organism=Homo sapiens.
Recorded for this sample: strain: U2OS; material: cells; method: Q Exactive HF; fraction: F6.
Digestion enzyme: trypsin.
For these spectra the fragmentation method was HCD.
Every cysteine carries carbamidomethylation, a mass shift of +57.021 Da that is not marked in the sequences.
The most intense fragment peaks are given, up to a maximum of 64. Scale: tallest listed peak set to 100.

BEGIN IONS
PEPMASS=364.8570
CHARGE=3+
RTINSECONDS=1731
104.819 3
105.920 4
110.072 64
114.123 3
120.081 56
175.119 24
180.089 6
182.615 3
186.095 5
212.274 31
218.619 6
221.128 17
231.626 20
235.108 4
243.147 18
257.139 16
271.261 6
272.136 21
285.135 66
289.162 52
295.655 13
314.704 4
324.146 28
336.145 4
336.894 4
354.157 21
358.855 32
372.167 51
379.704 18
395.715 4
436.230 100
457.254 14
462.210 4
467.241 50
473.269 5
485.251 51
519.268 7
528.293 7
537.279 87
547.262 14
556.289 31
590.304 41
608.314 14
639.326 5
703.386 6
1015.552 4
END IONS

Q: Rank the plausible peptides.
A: HFSLATFNR
Certainty: very strong, 99%

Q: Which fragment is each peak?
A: y3 436.230; y4 537.279; b2 285.135; imm(H) 110.072; imm(F) 120.081; y2 289.162; b4 485.251; b3 372.167; b4-H2O 467.241; y5-H2O 590.304; p-H2O+++ 358.855; b5 556.289; y1 175.119; b3-H2O 354.157; y2-NH3 272.136; a2 257.139; a4 457.254; y5 608.314; y5-H2O++ 295.655; y4-H2O 519.268; a5 528.293; y3++ 218.619; y6-H2O 703.386; b6-H2O 639.326; int FS 235.108; y7-H2O++ 395.715

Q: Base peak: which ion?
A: mz=436.230; ion=y3; description=the last 3 residues (FNR), charge 1+